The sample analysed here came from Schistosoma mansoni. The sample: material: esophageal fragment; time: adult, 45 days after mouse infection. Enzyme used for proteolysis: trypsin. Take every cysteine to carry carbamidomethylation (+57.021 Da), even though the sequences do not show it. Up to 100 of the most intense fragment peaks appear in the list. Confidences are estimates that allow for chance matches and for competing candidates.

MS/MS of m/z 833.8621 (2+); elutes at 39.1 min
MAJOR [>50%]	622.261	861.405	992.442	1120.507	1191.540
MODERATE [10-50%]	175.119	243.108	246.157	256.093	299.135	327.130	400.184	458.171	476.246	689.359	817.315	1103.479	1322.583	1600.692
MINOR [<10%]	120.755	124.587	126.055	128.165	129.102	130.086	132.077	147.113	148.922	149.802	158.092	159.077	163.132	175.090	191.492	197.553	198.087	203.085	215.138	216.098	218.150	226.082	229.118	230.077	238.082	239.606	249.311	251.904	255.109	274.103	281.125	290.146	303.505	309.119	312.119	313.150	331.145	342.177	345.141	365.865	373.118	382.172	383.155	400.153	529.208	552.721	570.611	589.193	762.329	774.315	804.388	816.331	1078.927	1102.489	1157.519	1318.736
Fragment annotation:
* 175.119 = y1+
* 290.146 = y2+
* 476.246 = y4+
* 689.359 = y6+
* 804.388 = y7+
* 861.405 = y8+
* 992.442 = y9+
* 1120.507 = y10+
* 1191.540 = y11+
* 1322.583 = y12+
* 274.103 = b3+
* 345.141 = b4+
* 158.092 = y1-NH3+
* 1102.489 = y10-H2O+
* 1103.479 = y10-NH3+
* 256.093 = b3-H2O+
* 327.130 = b4-H2O+
* 458.171 = b5-H2O+
* 529.208 = b6-H2O+
* 159.077 = a2+
* 175.090 = internal AM-CO
* 198.087 = internal GSA-H2O
* 203.085 = internal AM
* 216.098 = internal GSA
* 230.077 = internal DN
* 331.145 = internal MAQ
Call: EGSAMAQMGDNVSVDR
Confidence: 99%
Molecular formula: C64H107N21O27S2 | Error: +0.6 ppm | Share of listed intensity explained: 67% | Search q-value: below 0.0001 | Taxon: Schistosoma mansoni | Observed mass: 1665.710 Da